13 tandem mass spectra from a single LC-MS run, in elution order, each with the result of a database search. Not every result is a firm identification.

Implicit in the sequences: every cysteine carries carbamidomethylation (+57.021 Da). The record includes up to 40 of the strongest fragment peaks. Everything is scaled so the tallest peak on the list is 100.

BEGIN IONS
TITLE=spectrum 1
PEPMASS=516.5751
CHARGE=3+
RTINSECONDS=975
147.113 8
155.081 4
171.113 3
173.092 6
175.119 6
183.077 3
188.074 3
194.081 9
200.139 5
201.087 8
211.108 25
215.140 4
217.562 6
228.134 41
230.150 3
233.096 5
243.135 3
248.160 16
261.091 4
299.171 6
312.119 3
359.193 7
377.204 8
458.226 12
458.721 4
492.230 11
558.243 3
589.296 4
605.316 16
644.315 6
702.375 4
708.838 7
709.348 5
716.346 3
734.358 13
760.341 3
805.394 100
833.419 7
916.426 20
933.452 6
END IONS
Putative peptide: MEEEERLAEQQR (confidence 90%)
From protein: Plectin (PLEC, A0A3Q1MRS3)
Neutral mass: 1546.703 Da
Stretches of unproven order: E3-Q11
Marked peaks: 175.119 -> y1, 233.096 -> a2, 261.091 -> b2, 644.315 -> y10++, 708.838 -> y11++

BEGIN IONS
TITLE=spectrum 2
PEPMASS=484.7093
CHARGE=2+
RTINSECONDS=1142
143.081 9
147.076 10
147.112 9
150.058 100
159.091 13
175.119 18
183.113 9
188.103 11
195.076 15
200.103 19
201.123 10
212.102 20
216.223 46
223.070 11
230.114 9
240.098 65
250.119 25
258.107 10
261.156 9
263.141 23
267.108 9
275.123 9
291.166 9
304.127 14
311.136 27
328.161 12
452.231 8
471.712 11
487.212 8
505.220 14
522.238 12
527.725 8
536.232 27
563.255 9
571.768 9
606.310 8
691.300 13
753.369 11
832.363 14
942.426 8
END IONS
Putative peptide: NYWEDNK (confidence 90%)
From protein: Carboxypeptidase E (CPE, P04836)
Neutral mass: 967.404 Da
Stretches of unproven order: N1-Y2, E4-D5
Marked peaks: 147.112 -> y1, 159.091 -> imm. W, 250.119 -> a2, 261.156 -> y2, 487.212 -> y4-H2O, 505.220 -> y4, 691.300 -> y5

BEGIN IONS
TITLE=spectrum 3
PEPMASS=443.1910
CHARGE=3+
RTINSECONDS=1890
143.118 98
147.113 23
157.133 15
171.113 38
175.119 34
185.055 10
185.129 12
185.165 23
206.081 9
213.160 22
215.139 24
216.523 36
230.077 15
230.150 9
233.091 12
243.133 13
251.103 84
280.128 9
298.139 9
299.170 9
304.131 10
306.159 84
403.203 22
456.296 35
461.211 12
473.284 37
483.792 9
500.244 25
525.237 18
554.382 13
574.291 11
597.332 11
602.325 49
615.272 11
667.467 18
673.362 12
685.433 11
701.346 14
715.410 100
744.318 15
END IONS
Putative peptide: DYEDLRDDMR (confidence 90%)
From protein: Laminin subunit gamma-1 (LAMC1, F1MD77)
Neutral mass: 1326.551 Da
Stretches of unproven order: D1-Y2, E3-D4, L5-D8
Marked peaks: 175.119 -> y1, 251.103 -> a2, 306.159 -> y2, 403.203 -> y6++, 500.244 -> int DLRD, 525.237 -> y8++

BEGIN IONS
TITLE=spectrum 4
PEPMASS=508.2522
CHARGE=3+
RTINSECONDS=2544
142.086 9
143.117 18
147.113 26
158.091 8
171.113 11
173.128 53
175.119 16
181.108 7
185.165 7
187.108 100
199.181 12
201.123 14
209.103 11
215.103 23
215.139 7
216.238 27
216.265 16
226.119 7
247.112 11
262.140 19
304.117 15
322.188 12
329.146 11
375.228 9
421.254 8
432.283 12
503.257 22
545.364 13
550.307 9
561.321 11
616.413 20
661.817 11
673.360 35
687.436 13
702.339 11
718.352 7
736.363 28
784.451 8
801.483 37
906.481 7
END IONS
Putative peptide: SLTREDMESVLDK (confidence 99%)
From protein: Signal recognition particle receptor subunit alpha (SRPRA, Q3MHE8)
Neutral mass: 1521.735 Da
Stretches of unproven order: T3-D6, M7-E8, S9-V10
Marked peaks: 147.113 -> y1, 173.128 -> a2, 201.123 -> b2, 262.140 -> y2, 375.228 -> y3, 561.321 -> y5, 661.817 -> y11++, 702.339 -> b6, 718.352 -> y12++
Likely interfering peptide: HALVEADIGIQAER (3+), giving 175.119 -> y1, 209.103 -> b2, 322.188 -> b3, 421.254 -> b4, 503.257 -> y4, 673.360 -> y6, 736.363 -> b7

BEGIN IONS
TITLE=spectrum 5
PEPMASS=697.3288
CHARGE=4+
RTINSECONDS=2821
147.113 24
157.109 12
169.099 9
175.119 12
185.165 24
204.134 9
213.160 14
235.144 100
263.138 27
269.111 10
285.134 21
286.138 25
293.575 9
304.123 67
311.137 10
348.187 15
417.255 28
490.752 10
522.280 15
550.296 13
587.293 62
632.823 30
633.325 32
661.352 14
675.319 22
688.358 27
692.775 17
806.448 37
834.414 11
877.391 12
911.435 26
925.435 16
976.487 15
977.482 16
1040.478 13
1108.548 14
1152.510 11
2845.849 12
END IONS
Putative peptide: VYYFNHITNASQWERPSGNSSGSGK (confidence 90%)
From protein: Peptidyl-prolyl cis-trans isomerase NIMA-interacting 1 (PIN1, Q5BIN5)
Neutral mass: 2785.286 Da
Stretches of unproven order: V1-Y2, Y3-R15, P16-S21, G22-S23
Marked peaks: 147.113 -> y1, 204.134 -> y2, 235.144 -> a2, 263.138 -> b2, 348.187 -> y4, 877.391 -> y10

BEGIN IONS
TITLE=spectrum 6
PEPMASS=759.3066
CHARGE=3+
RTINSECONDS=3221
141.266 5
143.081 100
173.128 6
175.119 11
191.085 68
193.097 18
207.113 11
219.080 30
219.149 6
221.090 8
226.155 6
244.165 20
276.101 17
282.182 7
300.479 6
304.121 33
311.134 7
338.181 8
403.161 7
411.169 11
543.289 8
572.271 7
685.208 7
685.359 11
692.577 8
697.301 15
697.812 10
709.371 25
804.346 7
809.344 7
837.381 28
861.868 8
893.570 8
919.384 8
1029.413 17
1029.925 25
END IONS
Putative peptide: SMGYDDVDYGMMSDYGTGRR (confidence 90%)
From protein: Catenin delta 1 (CTNND1, A0ABI0NUK1)
Neutral mass: 2274.898 Da
Stretches of unproven order: S1-M2, V7-D8, Y9-D14, Y15-R19
Marked peaks: 175.119 -> y1, 191.085 -> a2, 219.080 -> b2, 276.101 -> b3, 697.301 -> y12++, 709.371 -> y6, 804.346 -> y14++, 861.868 -> y15++, 919.384 -> y16++, 1029.413 -> y18++

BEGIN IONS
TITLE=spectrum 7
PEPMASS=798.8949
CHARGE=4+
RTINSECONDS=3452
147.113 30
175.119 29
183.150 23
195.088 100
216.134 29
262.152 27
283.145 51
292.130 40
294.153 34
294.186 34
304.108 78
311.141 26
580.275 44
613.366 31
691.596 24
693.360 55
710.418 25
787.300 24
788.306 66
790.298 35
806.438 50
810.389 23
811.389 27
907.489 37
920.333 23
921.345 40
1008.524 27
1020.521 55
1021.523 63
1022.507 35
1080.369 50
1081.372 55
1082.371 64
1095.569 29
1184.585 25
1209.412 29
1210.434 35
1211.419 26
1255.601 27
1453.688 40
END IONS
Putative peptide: GHVLFRPTVSQQQTCPTCSTTLLNGDFK (confidence 90%)
From protein: Inter-alpha-trypsin inhibitor heavy chain H1 (ITIH1, Q0VCM5)
Neutral mass: 3191.550 Da
Stretches of unproven order: G1-H2, L4-R6, P7-C15, P16-T17, N24-D26
Marked peaks: 147.113 -> y1, 195.088 -> b2, 294.153 -> b3, 294.186 -> y2, 580.275 -> y5, 693.360 -> y6, 710.418 -> b6, 806.438 -> y7, 907.489 -> y8, 1008.524 -> y9, 1095.569 -> y10, 1255.601 -> y11, 1453.688 -> y13

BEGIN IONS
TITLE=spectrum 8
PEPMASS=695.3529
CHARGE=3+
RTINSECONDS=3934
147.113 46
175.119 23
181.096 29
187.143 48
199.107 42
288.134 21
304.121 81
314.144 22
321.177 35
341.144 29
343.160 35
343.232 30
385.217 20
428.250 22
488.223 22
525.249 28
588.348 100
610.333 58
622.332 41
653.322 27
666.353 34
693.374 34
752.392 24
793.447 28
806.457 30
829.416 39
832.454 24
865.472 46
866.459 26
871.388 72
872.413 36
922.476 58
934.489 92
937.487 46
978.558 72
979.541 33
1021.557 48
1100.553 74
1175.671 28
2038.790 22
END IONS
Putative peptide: SRNADVNNIYMLATTVSSK (confidence 90%)
From protein: PGM2L1 protein (PGM2L1, A5PKH8)
Neutral mass: 2083.037 Da
Stretches of unproven order: S1-N8, T14-V16
Marked peaks: 147.113 -> y1, 321.177 -> y3, 622.332 -> y6, 693.374 -> y7, 806.457 -> y8, 871.388 -> b8, 937.487 -> y9, 1100.553 -> y10

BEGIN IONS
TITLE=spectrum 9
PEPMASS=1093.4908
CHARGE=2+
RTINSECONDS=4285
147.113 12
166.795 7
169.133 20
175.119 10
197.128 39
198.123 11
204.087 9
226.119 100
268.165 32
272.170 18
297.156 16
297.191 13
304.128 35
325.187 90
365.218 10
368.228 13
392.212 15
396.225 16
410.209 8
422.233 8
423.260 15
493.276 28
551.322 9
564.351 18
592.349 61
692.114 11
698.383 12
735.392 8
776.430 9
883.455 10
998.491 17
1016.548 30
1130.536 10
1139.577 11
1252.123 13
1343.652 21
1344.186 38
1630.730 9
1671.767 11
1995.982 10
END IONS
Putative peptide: AQGNQGCNGGLMDNAFQYIK (confidence 90%)
Neutral mass: 2184.967 Da
Stretches of unproven order: A1-G6, C7-M12, N14-A15, Y18-I19
Marked peaks: 147.113 -> y1, 423.260 -> y3, 551.322 -> y4, 698.383 -> y5, 883.455 -> y7, 998.491 -> y8, 1630.730 -> y14

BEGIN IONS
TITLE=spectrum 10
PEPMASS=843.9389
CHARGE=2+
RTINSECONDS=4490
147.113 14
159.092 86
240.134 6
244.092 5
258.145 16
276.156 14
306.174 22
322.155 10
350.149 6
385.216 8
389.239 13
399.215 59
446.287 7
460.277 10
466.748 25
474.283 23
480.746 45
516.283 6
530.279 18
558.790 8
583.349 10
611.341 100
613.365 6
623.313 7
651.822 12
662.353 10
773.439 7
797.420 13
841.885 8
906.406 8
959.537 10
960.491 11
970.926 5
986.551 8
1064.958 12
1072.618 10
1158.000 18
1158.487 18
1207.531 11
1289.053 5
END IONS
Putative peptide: TDPDSVISVSPAVMIR (confidence 60%) / something unlisted (confidence 40%)
Neutral mass: 1685.863 Da
Marked peaks: 773.439 -> y7, 959.537 -> y9, 1072.618 -> y10
Likely interfering peptide: RAFVHWYVGEGMEEGEFSEAREDMAALEK (4+), giving 147.113 -> y1, 276.156 -> y2, 389.239 -> y3, 460.277 -> y4, 474.283 -> b4, 611.341 -> b5, 662.353 -> y6, 797.420 -> b6

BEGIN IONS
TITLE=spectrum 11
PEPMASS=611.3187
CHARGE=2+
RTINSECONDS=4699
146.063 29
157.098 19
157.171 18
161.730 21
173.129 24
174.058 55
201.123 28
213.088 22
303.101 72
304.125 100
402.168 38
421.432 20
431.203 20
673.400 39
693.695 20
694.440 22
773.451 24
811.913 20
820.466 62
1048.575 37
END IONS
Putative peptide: (+42.01)-MEVFQELRK (confidence 99%)
Neutral mass: 1220.623 Da
Stretches of unproven order: Q5-K9
Marked peaks: 146.063 -> a1, 174.058 -> b1, 303.101 -> b2, 402.168 -> b3, 673.400 -> y5, 820.466 -> y6, 1048.575 -> y8

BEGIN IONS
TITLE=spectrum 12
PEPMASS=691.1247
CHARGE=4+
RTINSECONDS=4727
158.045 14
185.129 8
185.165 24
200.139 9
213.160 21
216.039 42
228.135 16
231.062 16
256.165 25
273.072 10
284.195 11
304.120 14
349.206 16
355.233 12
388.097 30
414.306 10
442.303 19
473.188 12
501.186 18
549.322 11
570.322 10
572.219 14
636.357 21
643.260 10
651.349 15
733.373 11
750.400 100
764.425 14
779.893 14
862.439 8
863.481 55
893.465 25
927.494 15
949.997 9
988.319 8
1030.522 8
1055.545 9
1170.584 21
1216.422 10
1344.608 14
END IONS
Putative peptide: KISIPVDTSNRDTMLNIINSSITTK (confidence 90%)
From protein: T-complex protein 1 subunit gamma (CCT3, Q3T0K2)
Neutral mass: 2760.470 Da
Stretches of unproven order: K1-I4, P5-M14, L15-N16, S21-I22, T23-K25
Marked peaks: 349.206 -> y3, 414.306 -> a4, 442.303 -> b4, 549.322 -> y5, 636.357 -> y6, 733.373 -> y7-NH3, 750.400 -> y7, 779.893 -> b14++, 863.481 -> y8, 893.465 -> b16++, 949.997 -> b17++
Likely interfering peptide: VLDQYIFELSR (2+), giving 213.160 -> b2, 651.349 -> y5, 764.425 -> y6, 927.494 -> y7, 1055.545 -> y8

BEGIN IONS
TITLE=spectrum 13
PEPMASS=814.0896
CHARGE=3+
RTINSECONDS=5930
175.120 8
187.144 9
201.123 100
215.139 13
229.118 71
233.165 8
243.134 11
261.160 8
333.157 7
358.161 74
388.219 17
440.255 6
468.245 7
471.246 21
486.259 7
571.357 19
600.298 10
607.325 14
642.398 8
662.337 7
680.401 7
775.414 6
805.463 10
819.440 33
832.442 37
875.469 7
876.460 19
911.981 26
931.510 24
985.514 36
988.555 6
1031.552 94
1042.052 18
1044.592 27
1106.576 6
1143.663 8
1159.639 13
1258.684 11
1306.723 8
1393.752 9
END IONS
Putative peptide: DLELFANPFSFKPEYAPISVR (confidence 99%)
From protein: EPM2A interacting protein 1 (EPM2AIP1, A0AAA9T2N9)
Neutral mass: 2439.247 Da
Stretches of unproven order: D1-L2, P8-F9, P13-E14, P17-V20
Marked peaks: 175.120 -> y1, 201.123 -> a2, 215.139 -> int LE-CO, 229.118 -> b2, 233.165 -> int LF-CO, 243.134 -> int LE, 261.160 -> int LF, 333.157 -> int FAN, 358.161 -> b3, 471.246 -> b4, 571.357 -> y5, 600.298 -> b5-H2O, 607.325 -> int PFSFK, 642.398 -> y6, 805.463 -> y7, 819.440 -> y14++, 876.460 -> y15++, 911.981 -> y16++, 985.514 -> y17++, 1031.552 -> y9, 1042.052 -> y18++, 1106.576 -> y19++, 1159.639 -> y10, 1306.723 -> y11, 1393.752 -> y12

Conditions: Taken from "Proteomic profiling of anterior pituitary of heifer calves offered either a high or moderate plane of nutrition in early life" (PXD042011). The sample originates from Bos taurus. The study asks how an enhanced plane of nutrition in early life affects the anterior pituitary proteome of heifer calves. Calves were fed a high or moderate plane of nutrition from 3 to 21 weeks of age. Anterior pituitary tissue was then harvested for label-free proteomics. Frozen pituitary tissue was bead-homogenised and the protein extracted, then digested with the PreOmics iST kit. Label-free LC-MS/MS used an M-Class UPLC coupled to a Q Exactive HF-X in random order. Proteins were quantified with MaxQuant. Sample conditions: material: anterior pituitary; time: 21 weeks of age. The digesting enzyme was trypsin. MS2 fragmentation method: HCD.